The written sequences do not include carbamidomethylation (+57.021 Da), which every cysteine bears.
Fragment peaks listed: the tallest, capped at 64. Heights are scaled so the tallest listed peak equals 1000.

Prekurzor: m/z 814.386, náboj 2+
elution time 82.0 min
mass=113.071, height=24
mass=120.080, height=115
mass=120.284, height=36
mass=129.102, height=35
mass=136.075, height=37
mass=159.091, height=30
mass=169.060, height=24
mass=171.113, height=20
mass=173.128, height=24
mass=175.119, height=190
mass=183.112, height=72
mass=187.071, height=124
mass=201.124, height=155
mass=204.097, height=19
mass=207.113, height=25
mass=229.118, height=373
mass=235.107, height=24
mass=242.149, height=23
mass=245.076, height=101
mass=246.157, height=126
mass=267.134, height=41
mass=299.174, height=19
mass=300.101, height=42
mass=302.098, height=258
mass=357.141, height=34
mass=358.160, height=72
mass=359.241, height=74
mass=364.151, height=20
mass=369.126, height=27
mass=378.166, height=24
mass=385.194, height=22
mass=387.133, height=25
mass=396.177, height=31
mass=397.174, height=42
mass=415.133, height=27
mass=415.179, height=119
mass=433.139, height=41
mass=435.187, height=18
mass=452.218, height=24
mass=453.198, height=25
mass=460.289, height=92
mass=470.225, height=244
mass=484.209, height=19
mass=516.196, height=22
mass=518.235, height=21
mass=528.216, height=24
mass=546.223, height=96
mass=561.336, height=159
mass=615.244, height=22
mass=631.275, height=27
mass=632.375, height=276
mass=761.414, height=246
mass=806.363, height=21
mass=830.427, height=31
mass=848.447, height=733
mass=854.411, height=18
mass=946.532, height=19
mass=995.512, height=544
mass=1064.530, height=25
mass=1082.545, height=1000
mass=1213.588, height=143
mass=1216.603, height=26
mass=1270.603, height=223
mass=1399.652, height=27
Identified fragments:
175.119  y1 +R
246.157  y2 +A
359.241  y3 +L
460.289  y4 +T
561.336  y5 +T
632.375  y6 +A
761.414  y7 +E
848.447  y8 +S
995.512  y9 +F
1082.545  y10 +S
1213.588  y11 +M
1270.603  y12 +G
1399.652  y13 +E
229.118  b2 +LD
358.160  b3 +E
415.179  b4 +G
546.223  b5 +M
830.427  y8-H2O
1064.530  y10-H2O
397.174  b4-H2O
528.216  b5-H2O
615.244  b6-H2O
201.124  a2
169.060  int. EG-H2O
187.071  int. EG
207.113  int. SF-CO
235.107  int. SF
245.076  int. DE
302.098  int. DEG
364.151  int. FSE
433.139  int. DEGM
435.187  int. FSEA
120.080  imm F
Best hit: LDEGMSFSEATTLAR - 0.99
PTMs: none; Chemical formula: C68H110N18O26S; Intensity explained: 84%; Cleavages seen: 13 of 14; Protein: Bifunctional aspartokinase/homoserine dehydrogenase 1 (thrA, P00561); Protein positions: 647-661

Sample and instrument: The sample was sourced from Escherichia coli. Benchmark for protein-based stable isotope probing (Protein-SIP) algorithms. Escherichia coli was grown to near-complete labeling on M9 glucose in which 1% or 10% of the glucose was single-carbon (13C2) or fully labeled (13C1-6) 13C glucose, in triplicate cultures. Labeled cells were then mixed with unlabeled cells at fixed ratios (50% to 99% unlabeled) to test quantification of partial labeling. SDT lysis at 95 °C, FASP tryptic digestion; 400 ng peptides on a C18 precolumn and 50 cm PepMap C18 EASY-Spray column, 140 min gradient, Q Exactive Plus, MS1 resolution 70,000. The sample: strain: K-12; material: cell pellet; medium: M9 minimal medium with glucose. The peptides result from digestion with trypsin. Mass spectrometer: Q Exactive Plus. Fragmentation method: HCD.